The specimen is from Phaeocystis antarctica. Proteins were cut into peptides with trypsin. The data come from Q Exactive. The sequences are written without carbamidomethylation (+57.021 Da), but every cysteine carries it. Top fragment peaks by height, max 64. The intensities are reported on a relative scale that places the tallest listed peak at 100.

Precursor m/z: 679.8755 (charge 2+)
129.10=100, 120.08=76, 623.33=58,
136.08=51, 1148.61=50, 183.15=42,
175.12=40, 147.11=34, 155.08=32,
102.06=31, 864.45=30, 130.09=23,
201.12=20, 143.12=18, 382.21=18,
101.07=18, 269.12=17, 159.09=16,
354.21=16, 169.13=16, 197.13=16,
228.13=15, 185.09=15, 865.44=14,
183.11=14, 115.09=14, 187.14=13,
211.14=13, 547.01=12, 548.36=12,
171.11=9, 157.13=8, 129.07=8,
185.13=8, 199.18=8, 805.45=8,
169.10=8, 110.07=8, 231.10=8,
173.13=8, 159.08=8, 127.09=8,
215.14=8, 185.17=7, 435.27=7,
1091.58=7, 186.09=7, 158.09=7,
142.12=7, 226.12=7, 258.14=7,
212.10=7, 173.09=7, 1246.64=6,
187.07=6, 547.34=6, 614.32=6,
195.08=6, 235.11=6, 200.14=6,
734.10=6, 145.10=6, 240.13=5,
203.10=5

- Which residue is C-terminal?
  Arginine (R).

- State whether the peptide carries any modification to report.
  The answer is no.

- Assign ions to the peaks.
  120.08: immonium F, 623.33: y12^2, 1148.61: y11, 183.15: a2, 175.12: y1, 864.45: y7, 382.21: b5, 269.12: internal-PGGG, 354.21: a5, 228.13: internal-GGL, 211.14: b2, 548.36: y4, 435.27: y3, 1091.58: y10, 158.09: y1-NH3, 258.14: internal-GLS, 212.10: internal-PGG, 614.32: y12-H2O^2, 240.13: internal-GLS-H2O

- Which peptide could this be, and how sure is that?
  LPGGGLSNDILFR
Posterior probability: 0.99

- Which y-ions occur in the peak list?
  y1, y3, y4, y7, y10, y11 and y12.